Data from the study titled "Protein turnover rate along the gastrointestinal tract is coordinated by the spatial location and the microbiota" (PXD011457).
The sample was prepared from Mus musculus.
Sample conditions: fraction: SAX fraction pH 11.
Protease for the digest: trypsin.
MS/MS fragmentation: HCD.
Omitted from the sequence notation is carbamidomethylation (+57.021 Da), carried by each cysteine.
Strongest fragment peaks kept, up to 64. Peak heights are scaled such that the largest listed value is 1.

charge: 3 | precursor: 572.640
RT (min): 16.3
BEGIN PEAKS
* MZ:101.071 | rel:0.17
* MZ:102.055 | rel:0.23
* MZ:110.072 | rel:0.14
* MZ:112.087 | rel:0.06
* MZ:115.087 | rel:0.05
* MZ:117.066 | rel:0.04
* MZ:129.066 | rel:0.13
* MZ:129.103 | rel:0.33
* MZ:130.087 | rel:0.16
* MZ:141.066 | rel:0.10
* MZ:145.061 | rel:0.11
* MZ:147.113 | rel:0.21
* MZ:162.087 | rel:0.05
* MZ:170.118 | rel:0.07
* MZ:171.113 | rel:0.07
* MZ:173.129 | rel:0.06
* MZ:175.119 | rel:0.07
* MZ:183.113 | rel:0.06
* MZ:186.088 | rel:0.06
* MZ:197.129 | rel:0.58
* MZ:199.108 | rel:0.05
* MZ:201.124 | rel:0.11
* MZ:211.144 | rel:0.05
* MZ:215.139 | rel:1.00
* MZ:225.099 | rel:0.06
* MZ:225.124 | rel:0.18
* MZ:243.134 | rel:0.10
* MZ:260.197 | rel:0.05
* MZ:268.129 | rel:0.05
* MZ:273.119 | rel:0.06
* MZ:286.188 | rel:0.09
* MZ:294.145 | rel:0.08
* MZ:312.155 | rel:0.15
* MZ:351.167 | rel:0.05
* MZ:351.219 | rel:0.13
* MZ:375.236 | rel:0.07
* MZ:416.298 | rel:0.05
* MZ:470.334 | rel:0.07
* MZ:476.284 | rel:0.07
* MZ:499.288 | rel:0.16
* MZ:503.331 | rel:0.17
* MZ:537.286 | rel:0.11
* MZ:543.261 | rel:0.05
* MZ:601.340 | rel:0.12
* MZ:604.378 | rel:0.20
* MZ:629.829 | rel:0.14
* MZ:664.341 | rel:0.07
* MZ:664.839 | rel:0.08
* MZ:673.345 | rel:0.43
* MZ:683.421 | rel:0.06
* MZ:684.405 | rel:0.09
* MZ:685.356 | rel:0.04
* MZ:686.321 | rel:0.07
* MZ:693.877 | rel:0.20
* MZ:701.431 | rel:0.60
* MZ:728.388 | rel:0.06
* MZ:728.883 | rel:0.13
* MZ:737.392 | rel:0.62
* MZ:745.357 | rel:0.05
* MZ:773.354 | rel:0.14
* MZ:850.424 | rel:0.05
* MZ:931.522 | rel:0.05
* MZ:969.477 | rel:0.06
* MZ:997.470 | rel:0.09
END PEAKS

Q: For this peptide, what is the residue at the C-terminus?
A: It is lysine (K).

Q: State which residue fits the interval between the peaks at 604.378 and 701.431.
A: The difference is 97.053, which corresponds to proline (P), residue mass 97.053.

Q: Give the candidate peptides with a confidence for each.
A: {"ELSGQNRTEPTSIRK": "near certain, 99%"}

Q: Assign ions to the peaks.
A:
215.139 → a2
737.392 → y13^2
701.431 → y6
129.103 → y1-18
102.055 → a1
147.113 → y1
604.378 → y5
693.877 → y12^2
225.124 → b2-18
503.331 → y4
101.071 → immonium Q
130.087 → y1-17
312.155 → b3-18
351.219 → y6^2
728.883 → y13-17^2
601.340 → y10^2
201.124 → int(LS)
145.061 → int(SG)
243.134 → b2
286.188 → y2-17
997.470 → b9-18
684.405 → y6-17
171.113 → int(PT-28)
183.113 → int(LS-18)
728.388 → y13-18^2
112.087 → immonium R-17
273.119 → int(SGQ)
683.421 → y6-18
186.088 → int(GQ)
173.129 → int(LS-28)
199.108 → int(PT)
931.522 → y8
416.298 → y3
685.356 → y12-17^2
117.066 → int(SG-28)